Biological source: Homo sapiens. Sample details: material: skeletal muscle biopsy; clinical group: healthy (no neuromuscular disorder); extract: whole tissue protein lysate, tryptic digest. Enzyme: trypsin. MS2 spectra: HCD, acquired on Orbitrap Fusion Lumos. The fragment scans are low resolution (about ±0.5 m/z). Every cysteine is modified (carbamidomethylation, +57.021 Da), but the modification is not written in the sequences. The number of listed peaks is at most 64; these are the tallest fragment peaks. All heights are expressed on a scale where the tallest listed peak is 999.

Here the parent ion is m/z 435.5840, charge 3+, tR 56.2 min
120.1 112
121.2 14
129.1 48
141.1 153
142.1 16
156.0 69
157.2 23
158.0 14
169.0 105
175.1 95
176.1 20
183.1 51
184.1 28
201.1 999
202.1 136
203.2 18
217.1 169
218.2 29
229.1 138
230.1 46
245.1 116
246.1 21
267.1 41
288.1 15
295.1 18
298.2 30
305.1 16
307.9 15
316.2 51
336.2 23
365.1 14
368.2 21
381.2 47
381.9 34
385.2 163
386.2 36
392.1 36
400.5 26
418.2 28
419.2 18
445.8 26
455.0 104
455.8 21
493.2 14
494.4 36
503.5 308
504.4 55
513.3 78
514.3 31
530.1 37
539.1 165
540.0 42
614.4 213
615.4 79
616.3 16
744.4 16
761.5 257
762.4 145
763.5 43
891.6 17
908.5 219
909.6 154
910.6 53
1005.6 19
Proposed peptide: DIAPFFTKPLR
Confidence: 99%
Close rivals: -
Modifications: none
Calculated monoisotopic mass: 1303.7289 Da
Precursor error: +1.0 ppm
Cleavages seen: 8 of 10
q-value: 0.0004
Residues the ladder does not order: D1-I2, P9-L10
Assigned peaks: imm(F) at 120.1, y1 at 175.1, a2 at 201.1, b2 at 229.1, y3-NH3 at 368.2, y6^2 at 381.2, y3 at 385.2, y3 13C at 386.2, y7-H2O^2 at 445.8, y7^2 at 455.0, y8-H2O^2 at 494.4, y8^2 at 503.5, y4 at 513.3, y4 13C at 514.3, y9^2 at 539.1, y5 at 614.4, y5 13C at 615.4, y6 at 761.5, y6 13C at 762.4, y7 at 908.5, y7 13C at 909.6, y8 at 1005.6